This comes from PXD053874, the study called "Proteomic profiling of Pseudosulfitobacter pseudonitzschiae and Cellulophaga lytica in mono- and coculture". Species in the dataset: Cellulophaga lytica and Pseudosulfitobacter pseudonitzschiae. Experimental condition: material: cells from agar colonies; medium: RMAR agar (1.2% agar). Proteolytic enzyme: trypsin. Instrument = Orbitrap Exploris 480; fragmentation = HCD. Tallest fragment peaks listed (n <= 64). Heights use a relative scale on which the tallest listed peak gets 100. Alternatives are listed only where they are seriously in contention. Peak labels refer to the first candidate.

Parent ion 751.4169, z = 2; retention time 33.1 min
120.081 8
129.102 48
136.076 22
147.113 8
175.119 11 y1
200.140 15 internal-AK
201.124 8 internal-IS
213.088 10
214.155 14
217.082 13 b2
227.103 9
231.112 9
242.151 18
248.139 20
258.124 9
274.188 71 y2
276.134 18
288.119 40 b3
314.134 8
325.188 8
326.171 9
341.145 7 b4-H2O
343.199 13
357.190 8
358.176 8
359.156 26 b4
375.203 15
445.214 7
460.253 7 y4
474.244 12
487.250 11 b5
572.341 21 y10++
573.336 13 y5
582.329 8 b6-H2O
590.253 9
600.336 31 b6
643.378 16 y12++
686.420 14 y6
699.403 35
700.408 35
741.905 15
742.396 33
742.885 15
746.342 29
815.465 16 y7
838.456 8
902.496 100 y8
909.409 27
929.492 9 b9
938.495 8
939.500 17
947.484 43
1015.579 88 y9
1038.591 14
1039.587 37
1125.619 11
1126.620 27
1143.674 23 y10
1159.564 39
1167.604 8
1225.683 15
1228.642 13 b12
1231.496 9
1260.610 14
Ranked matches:
* TDAAKISEIIADVR - near certain, 99%
Molecular formula: C64H112N18O23 | Monoisotopic mass: 1500.8148 Da | Precursor error: +3.0 ppm | Matched intensity: 44% | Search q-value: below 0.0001 | Protein match: Large ribosomal subunit protein bL21 (rplU, F0RE87) | Protein positions: 164-177 | Measured neutral mass: 1500.819 Da | Order not shown by the fragments: T1-D2, A11-D12
Another precursor seems to contribute: QLTPDPWTDITSK (2+), giving y1 (147.113), b2 (242.151), b3 (343.199), y8 (947.484), y10 (1159.564), y11 (1260.610)